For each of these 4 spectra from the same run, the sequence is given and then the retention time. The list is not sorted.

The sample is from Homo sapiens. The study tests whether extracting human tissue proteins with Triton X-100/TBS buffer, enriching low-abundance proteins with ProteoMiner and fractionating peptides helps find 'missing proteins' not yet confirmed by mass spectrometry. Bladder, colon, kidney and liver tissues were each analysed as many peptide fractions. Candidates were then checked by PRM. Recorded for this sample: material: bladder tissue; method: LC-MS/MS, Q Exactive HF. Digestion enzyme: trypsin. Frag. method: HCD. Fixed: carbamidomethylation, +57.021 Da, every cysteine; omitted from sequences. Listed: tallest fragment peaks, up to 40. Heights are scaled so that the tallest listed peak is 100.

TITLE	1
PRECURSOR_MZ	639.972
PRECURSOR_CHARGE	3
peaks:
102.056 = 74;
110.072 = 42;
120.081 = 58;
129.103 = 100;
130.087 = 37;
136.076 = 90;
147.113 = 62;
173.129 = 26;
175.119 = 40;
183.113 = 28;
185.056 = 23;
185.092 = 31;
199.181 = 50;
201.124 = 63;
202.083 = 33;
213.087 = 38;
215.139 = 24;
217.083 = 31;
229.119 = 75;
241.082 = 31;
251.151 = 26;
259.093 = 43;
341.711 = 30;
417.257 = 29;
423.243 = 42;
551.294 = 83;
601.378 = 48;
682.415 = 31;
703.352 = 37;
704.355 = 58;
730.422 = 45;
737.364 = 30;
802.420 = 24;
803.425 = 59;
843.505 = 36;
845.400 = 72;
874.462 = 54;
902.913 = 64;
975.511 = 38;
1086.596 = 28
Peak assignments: y1-H2O (129.103), b2 (229.119), Imm-E (102.056), y14(2+) (845.400), y15(2+) (902.913), a2 (201.124), y1 (147.113), y5 (601.378), y6 (730.422), y1-NH3 (130.087), y7 (843.505), y12(2+) (737.364), y3 (417.257), y9 (1086.596)
Call: IDSEEEENELEAINRK
Assignment confidence: near certain
Not ruled out: none in contention
RT (min): 49.2

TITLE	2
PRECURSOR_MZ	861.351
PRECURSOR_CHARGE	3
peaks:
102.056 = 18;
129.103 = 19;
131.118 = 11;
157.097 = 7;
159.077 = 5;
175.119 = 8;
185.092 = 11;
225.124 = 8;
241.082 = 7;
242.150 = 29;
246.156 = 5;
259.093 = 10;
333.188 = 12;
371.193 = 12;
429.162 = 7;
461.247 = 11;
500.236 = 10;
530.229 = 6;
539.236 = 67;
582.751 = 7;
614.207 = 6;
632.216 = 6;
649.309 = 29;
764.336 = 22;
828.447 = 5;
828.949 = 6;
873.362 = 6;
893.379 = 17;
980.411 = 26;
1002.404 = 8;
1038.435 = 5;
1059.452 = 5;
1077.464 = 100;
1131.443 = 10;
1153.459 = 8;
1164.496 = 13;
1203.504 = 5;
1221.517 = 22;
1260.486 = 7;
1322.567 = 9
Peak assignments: y10 (1077.464), y10(2+) (539.236), b2 (242.150), y6 (649.309), y9 (980.411), y7 (764.336), y12 (1221.517), Imm-E (102.056), y8 (893.379), y11 (1164.496), b3 (371.193), y3 (333.188), y4 (461.247), internal SP (185.092), b4 (500.236), internal EE (259.093), b11 (1131.443), y13 (1322.567), y1 (175.119), b2-NH3 (225.124), b10 (1002.404), internal EE-H2O (241.082), b12 (1260.486), internal PSED (429.162), y11(2+) (582.751), internal SP-CO (157.097), b9 (873.362), y10-H2O(2+) (530.229), y12-H2O (1203.504), y2 (246.156), internal TG (159.077), y10-H2O (1059.452)
Call: LQEEGGGSDEEETGSPSEDGMQSAR
Assignment confidence: near certain
Not ruled out: none in contention
RT (min): 32.8

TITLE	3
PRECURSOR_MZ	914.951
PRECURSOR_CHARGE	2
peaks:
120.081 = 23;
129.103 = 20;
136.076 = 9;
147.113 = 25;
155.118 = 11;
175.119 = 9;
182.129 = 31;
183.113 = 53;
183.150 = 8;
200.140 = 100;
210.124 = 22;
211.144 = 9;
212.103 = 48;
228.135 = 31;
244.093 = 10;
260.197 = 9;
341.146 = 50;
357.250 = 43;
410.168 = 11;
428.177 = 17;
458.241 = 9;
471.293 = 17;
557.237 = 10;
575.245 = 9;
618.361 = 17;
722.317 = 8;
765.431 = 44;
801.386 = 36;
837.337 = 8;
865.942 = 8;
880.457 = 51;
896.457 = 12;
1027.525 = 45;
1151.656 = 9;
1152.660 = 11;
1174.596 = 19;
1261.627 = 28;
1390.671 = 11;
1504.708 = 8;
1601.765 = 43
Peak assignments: a2 (200.140), y7 (880.457), internal PNE (341.146), internal PN (212.103), y8 (1027.525), y6 (765.431), y3 (357.250), y13 (1601.765), y13(2+) (801.386), b2 (228.135), y10 (1261.627), y1 (147.113), Imm-F (120.081), b2-H2O (210.124), y1-H2O (129.103), y9 (1174.596), internal PNES (428.177), y4 (471.293), y5 (618.361), y11 (1390.671), internal NE (244.093), internal FFN[Deamidated]F (557.237), internal PL (211.144), internal PNESF (575.245), y2 (260.197), internal PNESFF (722.317), y12 (1504.708), internal PL-CO (183.150)
Call: QVPNESFFN[Deamidated]FFNPLK
Assignment confidence: near certain
Not ruled out: none in contention
RT (min): 103.0

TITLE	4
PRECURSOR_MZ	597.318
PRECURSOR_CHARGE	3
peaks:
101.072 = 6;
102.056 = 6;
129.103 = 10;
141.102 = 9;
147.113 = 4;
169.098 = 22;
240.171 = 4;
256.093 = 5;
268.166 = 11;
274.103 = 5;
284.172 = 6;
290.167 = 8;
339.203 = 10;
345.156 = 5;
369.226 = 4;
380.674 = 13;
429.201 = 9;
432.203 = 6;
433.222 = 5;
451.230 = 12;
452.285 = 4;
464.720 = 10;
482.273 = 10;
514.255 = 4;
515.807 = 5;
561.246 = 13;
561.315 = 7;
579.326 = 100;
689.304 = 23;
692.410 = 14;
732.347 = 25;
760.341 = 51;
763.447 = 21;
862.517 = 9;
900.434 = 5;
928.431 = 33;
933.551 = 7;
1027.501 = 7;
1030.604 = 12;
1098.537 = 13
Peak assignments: y5 (579.326), b7 (760.341), b9 (928.431), a7 (732.347), b6 (689.304), internal AP (169.098), y7 (763.447), y6 (692.410), b5 (561.246), b11 (1098.537), b7(2+) (380.674), y10 (1030.604), internal PAV (268.166), y4 (482.273), y1-H2O (129.103), b9(2+) (464.720), internal APAV (339.203), internal AP-CO (141.102), b8(2+) (429.201), y8 (862.517), y5(2+) (290.167), y5-H2O (561.315), b10 (1027.501), y9 (933.551), b4 (432.203), y2 (284.172), Imm-E (102.056), Imm-Q (101.072), b6(2+) (345.156), a9 (900.434), y10(2+) (515.807), internal PPTH (433.222), b10(2+) (514.255), internal PAVAL (452.285), y1 (147.113)
Call: RGSMEQAPAVALPPTHK
Assignment confidence: near certain
Not ruled out: none in contention
RT (min): 38.5